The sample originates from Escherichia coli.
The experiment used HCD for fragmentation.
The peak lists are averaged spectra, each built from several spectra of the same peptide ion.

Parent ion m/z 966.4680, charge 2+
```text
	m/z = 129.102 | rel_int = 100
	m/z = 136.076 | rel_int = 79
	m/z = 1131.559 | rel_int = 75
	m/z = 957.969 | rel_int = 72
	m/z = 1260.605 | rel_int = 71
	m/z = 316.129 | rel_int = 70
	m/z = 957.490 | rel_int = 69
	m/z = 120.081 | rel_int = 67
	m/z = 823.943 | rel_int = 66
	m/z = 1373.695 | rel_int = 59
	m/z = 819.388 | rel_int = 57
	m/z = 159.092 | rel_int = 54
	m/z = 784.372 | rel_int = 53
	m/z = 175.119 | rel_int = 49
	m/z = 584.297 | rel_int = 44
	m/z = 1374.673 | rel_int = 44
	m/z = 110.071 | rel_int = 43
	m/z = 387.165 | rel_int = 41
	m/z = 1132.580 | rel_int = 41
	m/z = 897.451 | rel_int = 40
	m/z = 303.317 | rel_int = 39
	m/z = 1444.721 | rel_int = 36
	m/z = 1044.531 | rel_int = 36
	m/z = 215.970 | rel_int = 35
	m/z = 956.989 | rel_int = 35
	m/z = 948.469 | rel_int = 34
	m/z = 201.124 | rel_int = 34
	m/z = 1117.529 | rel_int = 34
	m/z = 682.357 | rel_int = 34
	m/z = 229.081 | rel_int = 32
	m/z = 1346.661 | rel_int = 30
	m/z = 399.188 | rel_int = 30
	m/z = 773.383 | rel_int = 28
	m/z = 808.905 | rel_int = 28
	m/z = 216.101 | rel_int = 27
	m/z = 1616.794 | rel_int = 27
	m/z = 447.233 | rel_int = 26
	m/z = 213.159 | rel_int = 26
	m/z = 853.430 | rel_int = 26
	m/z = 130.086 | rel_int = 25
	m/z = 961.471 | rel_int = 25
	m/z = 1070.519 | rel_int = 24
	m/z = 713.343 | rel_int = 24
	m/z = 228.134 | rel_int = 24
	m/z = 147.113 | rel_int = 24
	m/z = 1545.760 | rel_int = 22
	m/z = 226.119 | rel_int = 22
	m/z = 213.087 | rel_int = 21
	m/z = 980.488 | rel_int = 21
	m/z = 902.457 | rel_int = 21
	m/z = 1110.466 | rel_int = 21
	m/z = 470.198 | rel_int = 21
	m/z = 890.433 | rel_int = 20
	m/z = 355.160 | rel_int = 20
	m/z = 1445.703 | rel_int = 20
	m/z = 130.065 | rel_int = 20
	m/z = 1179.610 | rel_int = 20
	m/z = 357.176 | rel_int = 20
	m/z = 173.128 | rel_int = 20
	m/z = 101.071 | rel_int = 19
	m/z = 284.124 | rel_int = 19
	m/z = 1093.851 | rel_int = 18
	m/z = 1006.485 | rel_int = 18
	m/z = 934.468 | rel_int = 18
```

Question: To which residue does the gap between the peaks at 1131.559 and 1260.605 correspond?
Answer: A difference of 129.046 is observed; it matches glutamate (E), residue mass 129.043.

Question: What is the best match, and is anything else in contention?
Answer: WEATALESFLAEHGGWK, probability 99%

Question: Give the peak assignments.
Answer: 110.071 is immonium H | 120.081 is immonium F | 129.102 is y1-18 | 130.086 is y1-17 | 147.113 is y1 | 159.092 is immonium W | 316.129 is b2 | 387.165 is b3 | 447.233 is y4 | 470.198 is b4-18 | 584.297 is y5 | 713.343 is y6 | 773.383 is y14(2+) | 784.372 is y7 | 808.905 is y15(2+) | 897.451 is y8 | 957.969 is precursor-17(2+) | 1044.531 is y9 | 1131.559 is y10 | 1132.580 is y10+i | 1260.605 is y11 | 1373.695 is y12 | 1444.721 is y13 | 1445.703 is y13+i | 1545.760 is y14 | 1616.794 is y15

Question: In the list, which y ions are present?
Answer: y1, y4, y5, y6, y7, y8, y9, y10, y11, y12, y13, y14 and y15.

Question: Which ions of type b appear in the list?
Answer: b2 and b3.

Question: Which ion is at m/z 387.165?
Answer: Identity of m/z 387.165: b3 - the first 3 residues (WEA), charge 1+.